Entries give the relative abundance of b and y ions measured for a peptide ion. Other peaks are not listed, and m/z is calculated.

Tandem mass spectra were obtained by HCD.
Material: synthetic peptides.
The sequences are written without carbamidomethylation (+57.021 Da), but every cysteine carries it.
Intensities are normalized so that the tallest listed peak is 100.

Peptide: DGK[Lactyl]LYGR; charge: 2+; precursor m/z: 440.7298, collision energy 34
m/z 173.0557 (I=4.64) (b2)
m/z 175.1190 (I=31.18) (y1)
m/z 232.1404 (I=20.52) (y2)
m/z 325.1632 (I=0.29) (b5++)
m/z 354.7056 (I=2.10) (y5++)
m/z 373.1718 (I=38.62) (b3)
m/z 395.2037 (I=58.79) (y3)
m/z 508.2878 (I=100.00) (y4)
m/z 708.4039 (I=11.15) (y5)
m/z 765.4254 (I=2.15) (y6)

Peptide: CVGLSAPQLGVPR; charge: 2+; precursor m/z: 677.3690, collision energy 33
m/z 175.1190 (I=6.22) (y1)
m/z 260.1064 (I=26.25) (b2)
m/z 272.1717 (I=17.65) (y2)
m/z 317.1278 (I=53.42) (b3)
m/z 371.2401 (I=1.08) (y3)
m/z 383.7321 (I=3.84) (y7++)
m/z 428.2616 (I=7.56) (y4)
m/z 430.2119 (I=3.72) (b4)
m/z 517.2439 (I=1.47) (b5)
m/z 541.3456 (I=4.05) (y5)
m/z 588.2810 (I=1.27) (b6)
m/z 669.4042 (I=1.84) (y6)
m/z 766.4570 (I=70.85) (y7)
m/z 837.4941 (I=28.49) (y8)
m/z 924.5261 (I=80.96) (y9)
m/z 1037.6102 (I=13.46) (y10)
m/z 1094.6317 (I=100.00) (y11)
m/z 1193.7001 (I=2.91) (y12)

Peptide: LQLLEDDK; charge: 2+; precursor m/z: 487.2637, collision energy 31
m/z 147.1128 (I=100.00) (y1)
m/z 242.1499 (I=93.16) (b2)
m/z 262.1397 (I=55.57) (y2)
m/z 310.1503 (I=8.86) (y5++)
m/z 355.2340 (I=13.09) (b3)
m/z 366.6924 (I=0.42) (y6++)
m/z 377.1667 (I=23.27) (y3)
m/z 430.7216 (I=3.69) (y7++)
m/z 468.3181 (I=0.89) (b4)
m/z 506.2093 (I=23.38) (y4)
m/z 597.3607 (I=0.33) (b5)
m/z 619.2933 (I=51.61) (y5)
m/z 732.3774 (I=98.83) (y6)
m/z 860.4360 (I=8.62) (y7)

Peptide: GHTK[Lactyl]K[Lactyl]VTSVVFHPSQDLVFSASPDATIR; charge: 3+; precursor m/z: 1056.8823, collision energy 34
m/z 175.1190 (I=23.79) (y1)
m/z 195.0876 (I=100.00) (b2)
m/z 288.2030 (I=4.04) (y2)
m/z 296.1353 (I=28.98) (b3)
m/z 460.2878 (I=56.64) (y4)
m/z 492.2614 (I=2.72) (b8++)
m/z 496.2514 (I=19.53) (b4)
m/z 672.3675 (I=21.70) (y6)
m/z 696.3619 (I=35.91) (y13++)
m/z 696.3675 (I=35.91) (b5)
m/z 759.3995 (I=19.02) (y7)
m/z 760.3912 (I=12.30) (y14++)
m/z 795.4359 (I=24.02) (b6)
m/z 830.4366 (I=17.66) (y8)
m/z 852.4336 (I=9.81) (y16++)
m/z 889.4652 (I=2.61) (b15++)
m/z 896.4836 (I=9.74) (b7)
m/z 917.4687 (I=40.11) (y9)
m/z 920.9630 (I=9.14) (y17++)
m/z 946.9787 (I=7.00) (b16++)
m/z 983.5156 (I=7.01) (b8)
m/z 994.4973 (I=7.37) (y18++)
m/z 1044.0315 (I=3.96) (y19++)
m/z 1064.5371 (I=83.98) (y10)
m/z 1082.5841 (I=16.53) (b9)
m/z 1093.5657 (I=3.29) (y20++)
m/z 1126.5891 (I=3.60) (b19++)
m/z 1137.0817 (I=4.43) (y21++)
m/z 1163.6055 (I=35.28) (y11)
m/z 1181.6525 (I=21.70) (b10)
m/z 1187.6055 (I=13.35) (y22++)
m/z 1237.1398 (I=10.63) (y23++)
m/z 1276.6896 (I=30.66) (y12)
m/z 1328.7208 (I=16.50) (b11)
m/z 1337.1978 (I=13.40) (y24++)
m/z 1391.7166 (I=15.15) (y13)
m/z 1437.2559 (I=6.40) (y25++)
m/z 1465.7798 (I=10.50) (b12)
m/z 1487.7797 (I=15.10) (y26++)
m/z 1519.7751 (I=5.20) (y14)
m/z 1606.8071 (I=11.90) (y15)
m/z 1703.8599 (I=92.04) (y16)
m/z 1840.9188 (I=11.71) (y17)
m/z 1987.9872 (I=5.13) (y18)

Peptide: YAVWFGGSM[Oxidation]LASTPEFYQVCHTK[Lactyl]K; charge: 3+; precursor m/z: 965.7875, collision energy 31
m/z 147.1128 (I=7.21) (y1)
m/z 235.1077 (I=100.00) (b2)
m/z 334.1761 (I=61.52) (b3)
m/z 347.2289 (I=19.45) (y2)
m/z 422.7209 (I=1.14) (y6++)
m/z 448.2766 (I=12.46) (y3)
m/z 520.2554 (I=21.77) (b4)
m/z 585.3355 (I=7.10) (y4)
m/z 667.3239 (I=10.42) (b5)
m/z 724.3453 (I=2.88) (b6)
m/z 745.3661 (I=0.71) (y5)
m/z 781.3668 (I=3.05) (b7)
m/z 868.3988 (I=1.19) (b8)
m/z 1015.4342 (I=5.36) (b9)
m/z 1115.0194 (I=2.27) (y19++)
m/z 1128.5183 (I=1.13) (b10)
m/z 1331.1274 (I=3.71) (y22++)
m/z 1375.1249 (I=1.89) (b23++)
m/z 1484.6879 (I=0.72) (b14)

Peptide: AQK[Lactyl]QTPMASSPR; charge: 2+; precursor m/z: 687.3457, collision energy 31
m/z 175.1190 (I=100.00) (y1)
m/z 200.1030 (I=14.06) (b2)
m/z 272.1717 (I=10.71) (y2)
m/z 359.2037 (I=5.08) (y3)
m/z 373.1867 (I=0.82) (y7++)
m/z 400.2191 (I=23.75) (b3)
m/z 429.2129 (I=1.67) (b7++)
m/z 446.2358 (I=9.14) (y4)
m/z 517.2729 (I=4.45) (y5)
m/z 528.2776 (I=2.66) (b4)
m/z 587.7979 (I=2.44) (y10++)
m/z 629.3253 (I=4.84) (b5)
m/z 648.3134 (I=1.27) (y6)
m/z 651.8271 (I=1.50) (y11++)
m/z 745.3661 (I=50.10) (y7)
m/z 846.4138 (I=28.66) (y8)
m/z 974.4724 (I=23.39) (y9)
m/z 1174.5885 (I=16.91) (y10)
m/z 1302.6471 (I=0.08) (y11)

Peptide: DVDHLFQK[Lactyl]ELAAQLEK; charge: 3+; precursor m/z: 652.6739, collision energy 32
m/z 147.1128 (I=16.54) (y1)
m/z 215.1026 (I=15.19) (b2)
m/z 259.1526 (I=2.62) (y4++)
m/z 276.1554 (I=20.90) (y2)
m/z 389.2395 (I=13.15) (y3)
m/z 467.1885 (I=26.25) (b4)
m/z 517.2980 (I=5.29) (y4)
m/z 528.2615 (I=58.94) (b8++)
m/z 580.2725 (I=49.15) (b5)
m/z 588.3351 (I=25.17) (y5)
m/z 592.7828 (I=18.16) (b9++)
m/z 659.3723 (I=100.00) (y6)
m/z 727.3409 (I=21.58) (b6)
m/z 772.4564 (I=54.35) (y7)
m/z 855.3995 (I=25.24) (b7)
m/z 901.4989 (I=16.02) (y8)
m/z 1055.5156 (I=5.86) (b8)
m/z 1101.6150 (I=5.97) (y9)
m/z 1184.5582 (I=27.98) (b9)

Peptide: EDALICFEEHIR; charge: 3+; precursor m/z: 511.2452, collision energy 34
m/z 175.1190 (I=33.79) (y1)
m/z 213.1346 (I=2.77) (y3++)
m/z 245.0768 (I=19.89) (b2)
m/z 288.2030 (I=20.63) (y2)
m/z 316.1139 (I=12.51) (b3)
m/z 342.1772 (I=2.70) (y5++)
m/z 415.7114 (I=12.59) (y6++)
m/z 425.2619 (I=31.84) (y3)
m/z 429.1980 (I=2.15) (b4)
m/z 495.7267 (I=66.60) (y7++)
m/z 552.2687 (I=17.93) (y8++)
m/z 554.3045 (I=48.19) (y4)
m/z 608.8108 (I=3.30) (y9++)
m/z 683.3471 (I=78.32) (y5)
m/z 830.4155 (I=100.00) (y6)
m/z 990.4462 (I=90.33) (y7)
m/z 1103.5303 (I=15.48) (y8)

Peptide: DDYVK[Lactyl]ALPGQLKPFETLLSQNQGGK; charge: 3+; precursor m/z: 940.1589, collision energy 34
m/z 147.1128 (I=5.45) (y1)
m/z 204.1343 (I=3.29) (y2)
m/z 231.0612 (I=11.43) (b2)
m/z 261.1557 (I=12.60) (y3)
m/z 389.2143 (I=6.72) (y4)
m/z 394.1245 (I=70.02) (b3)
m/z 493.1929 (I=20.34) (b4)
m/z 503.2572 (I=16.96) (y5)
m/z 631.3158 (I=10.17) (y6)
m/z 693.3090 (I=15.26) (b5)
m/z 718.3478 (I=45.07) (y7)
m/z 764.3461 (I=16.77) (b6)
m/z 773.9149 (I=5.86) (y14++)
m/z 831.4319 (I=28.12) (y8)
m/z 877.4302 (I=2.76) (b7)
m/z 887.4565 (I=2.23) (b15++)
m/z 922.9969 (I=3.19) (y17++)
m/z 944.5160 (I=10.98) (y9)
m/z 971.5233 (I=79.83) (y18++)
m/z 1028.0653 (I=16.75) (y19++)
m/z 1045.5636 (I=15.44) (y10)
m/z 1063.5839 (I=15.67) (y20++)
m/z 1163.6418 (I=18.40) (y21++)
m/z 1174.6062 (I=8.17) (y11)
m/z 1213.1761 (I=2.94) (y22++)
m/z 1321.6747 (I=5.71) (y12)
m/z 1418.7274 (I=100.00) (y13)
m/z 1546.8224 (I=11.79) (y14)
m/z 1659.9065 (I=3.12) (y15)
m/z 1942.0393 (I=3.25) (y18)

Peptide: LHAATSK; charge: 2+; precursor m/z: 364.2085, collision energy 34
m/z 147.1128 (I=10.19) (y1)
m/z 251.1503 (I=6.17) (b2)
m/z 322.1874 (I=48.32) (b3)
m/z 614.3256 (I=100.00) (y6)

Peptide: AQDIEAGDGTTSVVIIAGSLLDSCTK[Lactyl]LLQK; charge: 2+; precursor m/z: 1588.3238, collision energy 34
m/z 200.1030 (I=39.18) (b2)
m/z 275.1714 (I=19.35) (y2)
m/z 315.1299 (I=100.00) (b3)
m/z 388.2554 (I=48.56) (y3)
m/z 428.2140 (I=26.07) (b4)
m/z 501.3395 (I=45.92) (y4)
m/z 557.2566 (I=25.95) (b5)
m/z 628.2937 (I=28.47) (b6)
m/z 701.4556 (I=46.34) (y5)
m/z 802.5033 (I=26.49) (y6)

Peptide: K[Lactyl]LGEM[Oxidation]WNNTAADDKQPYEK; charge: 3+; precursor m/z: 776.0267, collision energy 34
m/z 147.1128 (I=24.24) (y1)
m/z 276.1554 (I=17.60) (y2)
m/z 314.2074 (I=25.22) (b2)
m/z 371.2289 (I=17.00) (b3)
m/z 396.7162 (I=3.17) (y6++)
m/z 439.2187 (I=9.53) (y3)
m/z 500.2715 (I=6.10) (b4)
m/z 536.2715 (I=100.00) (y4)
m/z 581.7635 (I=5.67) (b9++)
m/z 582.7802 (I=5.83) (y10++)
m/z 647.3069 (I=26.71) (b5)
m/z 664.3301 (I=7.28) (y5)
m/z 747.3470 (I=4.05) (y13++)
m/z 792.4250 (I=12.20) (y6)
m/z 831.8751 (I=6.19) (b14++)
m/z 840.3867 (I=4.23) (y14++)
m/z 907.4520 (I=13.96) (y7)
m/z 947.4291 (I=4.98) (b7)
m/z 1006.9363 (I=11.91) (y17++)
m/z 1022.4789 (I=14.61) (y8)
m/z 1063.4784 (I=4.82) (y18++)
m/z 1093.5160 (I=30.27) (y9)
m/z 1164.5531 (I=26.81) (y10)
m/z 1265.6008 (I=10.25) (y11)
m/z 1379.6438 (I=8.80) (y12)
m/z 1493.6866 (I=3.81) (y13)
m/z 1679.7660 (I=3.62) (y14)